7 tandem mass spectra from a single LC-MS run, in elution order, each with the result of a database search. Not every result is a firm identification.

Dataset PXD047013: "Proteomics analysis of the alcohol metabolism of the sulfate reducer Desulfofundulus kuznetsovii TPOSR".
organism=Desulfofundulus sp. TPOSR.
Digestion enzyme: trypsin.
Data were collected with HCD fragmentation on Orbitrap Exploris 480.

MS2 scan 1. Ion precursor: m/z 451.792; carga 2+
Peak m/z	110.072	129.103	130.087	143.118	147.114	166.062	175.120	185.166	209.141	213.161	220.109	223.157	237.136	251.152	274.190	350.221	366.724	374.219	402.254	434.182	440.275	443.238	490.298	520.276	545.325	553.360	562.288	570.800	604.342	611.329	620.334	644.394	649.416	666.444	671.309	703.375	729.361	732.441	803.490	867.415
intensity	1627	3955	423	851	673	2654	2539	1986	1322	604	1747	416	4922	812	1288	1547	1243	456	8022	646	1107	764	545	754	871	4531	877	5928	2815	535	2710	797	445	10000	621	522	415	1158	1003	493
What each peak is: [(175.120, "y1 +R"), (440.275, "y3 +HK"), (553.360, "y4 +L"), (666.444, "y5 +L"), (402.254, "y6 2+ +H"), (237.136, "b2 +VH"), (350.221, "b3 +L"), (649.416, "y5-NH3"), (209.141, "a2"), (223.157, "internal-HL-CO"), (251.152, "internal-HL"), (110.072, "imm(H)")]
Best hit: VHLLHKR
Confidence in the match: near certain

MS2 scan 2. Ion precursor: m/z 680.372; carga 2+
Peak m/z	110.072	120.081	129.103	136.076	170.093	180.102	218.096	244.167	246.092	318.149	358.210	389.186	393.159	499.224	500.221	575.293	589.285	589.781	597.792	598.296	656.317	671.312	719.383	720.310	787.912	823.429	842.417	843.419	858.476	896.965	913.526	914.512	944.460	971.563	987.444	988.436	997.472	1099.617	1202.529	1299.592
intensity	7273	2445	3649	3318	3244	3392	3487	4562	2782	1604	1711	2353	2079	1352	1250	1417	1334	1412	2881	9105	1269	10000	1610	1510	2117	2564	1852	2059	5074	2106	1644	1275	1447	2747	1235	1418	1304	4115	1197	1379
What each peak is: [(858.476, "y9"), (971.563, "y10 +I"), (1099.617, "y12 +GA"), (318.149, "b3 +IM[+15.9949]G"), (389.186, "b4 +A"), (129.103, "y1-H2O")]
Best hit: IM[+15.9949]GAIGAAQLAAEK
Confidence in the match: very likely

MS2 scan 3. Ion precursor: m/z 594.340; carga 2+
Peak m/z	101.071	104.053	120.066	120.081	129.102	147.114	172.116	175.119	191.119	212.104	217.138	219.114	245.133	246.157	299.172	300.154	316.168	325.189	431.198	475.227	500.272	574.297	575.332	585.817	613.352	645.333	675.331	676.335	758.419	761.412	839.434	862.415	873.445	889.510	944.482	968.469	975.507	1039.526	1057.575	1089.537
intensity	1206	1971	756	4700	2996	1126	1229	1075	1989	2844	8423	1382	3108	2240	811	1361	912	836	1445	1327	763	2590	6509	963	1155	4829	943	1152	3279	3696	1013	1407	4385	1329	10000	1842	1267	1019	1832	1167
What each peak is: [(175.119, "y1 +R"), (575.332, "y5"), (761.412, "y6 +W"), (889.510, "y7 +K"), (299.172, "b3 +LGQ"), (613.352, "b5 +KW"), (101.071, "imm(Q)"), (120.081, "imm(F)")]
Best hit: LGQKWPGVFR
Confidence in the match: very likely
Likely also present: MLADLAVNDAR, 2+, precursor 594.81. Ions: b2 245.133, y2 246.157, b3 316.168, b4 431.198, y4 475.227, y5 574.297, y6 645.333, y7 758.419, y8 873.445, y9 944.482

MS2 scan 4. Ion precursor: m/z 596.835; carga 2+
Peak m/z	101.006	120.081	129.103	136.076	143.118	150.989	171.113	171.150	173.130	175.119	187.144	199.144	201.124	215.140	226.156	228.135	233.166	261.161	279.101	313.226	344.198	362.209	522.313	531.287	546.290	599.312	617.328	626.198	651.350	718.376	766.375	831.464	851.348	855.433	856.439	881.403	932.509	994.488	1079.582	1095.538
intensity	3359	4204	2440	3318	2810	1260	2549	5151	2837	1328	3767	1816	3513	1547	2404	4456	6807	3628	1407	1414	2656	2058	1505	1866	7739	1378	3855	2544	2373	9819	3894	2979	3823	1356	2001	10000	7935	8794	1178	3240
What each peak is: [(546.290, "y6"), (617.328, "y7 +A"), (718.376, "y8 +T"), (831.464, "y9 +I"), (932.509, "y10 +T"), (1079.582, "y11 +F"), (261.161, "b2 +IF"), (362.209, "b3 +T"), (129.103, "y1-H2O"), (599.312, "y7-H2O"), (531.287, "y11-H2O 2+"), (344.198, "b3-H2O"), (233.166, "a2"), (120.081, "imm(F)")]
Best hit: IFTITAPTGSGK
Confidence in the match: near certain
Likely also present: VTIDDEALYR, 2+, precursor 597.80. Ions: y1 175.119, b2 201.124, y5 651.350, y6 766.375, y7 881.403, y8 994.488, y9 1095.538

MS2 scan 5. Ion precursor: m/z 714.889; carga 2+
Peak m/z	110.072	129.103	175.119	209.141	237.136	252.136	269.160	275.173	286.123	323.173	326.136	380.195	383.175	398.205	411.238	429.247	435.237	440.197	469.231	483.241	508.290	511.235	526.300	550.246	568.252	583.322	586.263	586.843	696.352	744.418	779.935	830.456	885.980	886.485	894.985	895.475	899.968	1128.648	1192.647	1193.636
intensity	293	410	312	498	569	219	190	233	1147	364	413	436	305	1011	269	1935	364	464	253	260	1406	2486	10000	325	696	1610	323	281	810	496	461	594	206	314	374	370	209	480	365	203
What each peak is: [(175.119, "y1 +R"), (1192.647, "y10"), (237.136, "b2 +HV"), (1128.648, "y10-CH4SO"), (209.141, "a2"), (110.072, "imm(H)")]
Best hit: HVIEIAPLAYM[+15.9949]R
Confidence in the match: toss-up

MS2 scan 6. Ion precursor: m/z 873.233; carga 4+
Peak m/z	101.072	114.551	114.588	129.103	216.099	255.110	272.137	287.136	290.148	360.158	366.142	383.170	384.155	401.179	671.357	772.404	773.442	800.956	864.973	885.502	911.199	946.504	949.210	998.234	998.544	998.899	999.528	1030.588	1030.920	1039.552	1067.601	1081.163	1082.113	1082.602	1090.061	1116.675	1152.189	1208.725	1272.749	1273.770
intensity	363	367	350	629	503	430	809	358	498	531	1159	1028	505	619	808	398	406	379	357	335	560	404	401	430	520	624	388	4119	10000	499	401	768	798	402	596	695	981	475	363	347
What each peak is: [(671.357, "y6"), (772.404, "y7 +T"), (999.528, "y10 +GGL"), (1081.163, "y21 2+"), (1116.675, "y22 2+ +A"), (1152.189, "y23 2+ +A"), (1208.725, "y24 2+ +L"), (1272.749, "y25 2+ +Q"), (949.210, "y27 3+ +DW"), (998.234, "y28 3+ +F"), (1030.588, "y29 3+ +P"), (216.099, "b3 +GGT"), (401.179, "b5 +GQ"), (255.110, "b4-H2O"), (383.170, "b5-H2O"), (384.155, "b5-NH3"), (287.136, "internal-TGQ"), (360.158, "internal-PFD"), (101.072, "imm(Q)"), (1030.920, "y29 3+ M+1")]
Best hit: GGTGQPFDWQLAAGLKLSRPLILAGGLTPENVGR
Confidence in the match: very likely

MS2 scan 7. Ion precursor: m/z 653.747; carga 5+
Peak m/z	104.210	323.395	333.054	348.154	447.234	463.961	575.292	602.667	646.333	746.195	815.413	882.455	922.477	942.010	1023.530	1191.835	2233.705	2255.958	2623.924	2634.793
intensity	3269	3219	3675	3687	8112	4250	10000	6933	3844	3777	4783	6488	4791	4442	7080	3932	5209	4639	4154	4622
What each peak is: [(447.234, "y4"), (575.292, "y6 +GA"), (646.333, "y7 +A"), (922.477, "y9 +YL"), (348.154, "b3 +EFA")]
Best hit: EFALPTLSIEGLKSLYDTGHAVYLAGAGNTR
Confidence in the match: toss-up